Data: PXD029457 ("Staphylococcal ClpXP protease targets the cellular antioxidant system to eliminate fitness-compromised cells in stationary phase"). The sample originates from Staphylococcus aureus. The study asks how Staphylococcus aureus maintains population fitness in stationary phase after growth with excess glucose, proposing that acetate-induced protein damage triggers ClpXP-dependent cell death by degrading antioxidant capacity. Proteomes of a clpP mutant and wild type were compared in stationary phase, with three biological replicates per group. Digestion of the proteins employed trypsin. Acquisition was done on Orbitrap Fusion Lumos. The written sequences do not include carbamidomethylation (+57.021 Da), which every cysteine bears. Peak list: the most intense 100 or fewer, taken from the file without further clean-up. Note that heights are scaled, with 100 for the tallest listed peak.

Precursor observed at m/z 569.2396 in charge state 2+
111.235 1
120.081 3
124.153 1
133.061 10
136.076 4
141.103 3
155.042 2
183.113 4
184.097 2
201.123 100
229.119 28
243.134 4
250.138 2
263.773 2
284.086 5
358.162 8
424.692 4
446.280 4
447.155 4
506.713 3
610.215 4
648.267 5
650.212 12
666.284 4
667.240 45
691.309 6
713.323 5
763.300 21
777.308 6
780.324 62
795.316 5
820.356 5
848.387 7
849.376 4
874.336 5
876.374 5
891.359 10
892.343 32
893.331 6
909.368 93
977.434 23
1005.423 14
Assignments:
133.06 → y1+ +N
284.09 → y2+ +E(+21.98)
447.16 → y3+ +Y
610.22 → y4+ +Y
667.24 → y5+ +G
780.32 → y6+ +L
909.37 → y7+ +E
229.12 → b2+ +DL
358.16 → b3+ +E
1005.42 → b8+
650.21 → y5-NH3+
763.30 → y6-NH3+
891.36 → y7-H2O+
892.34 → y7-NH3+
201.12 → a2+
977.43 → a8+
243.13 → internal LE
136.08 → immonium Y
Assignment: DLELGYYEN with a sodium ion in place of a proton (+21.982 Da) (unlocalised) (probable)
Source protein: Probable malate:quinone oxidoreductase 2 (mqo2, P65424); Organism: Staphylococcus aureus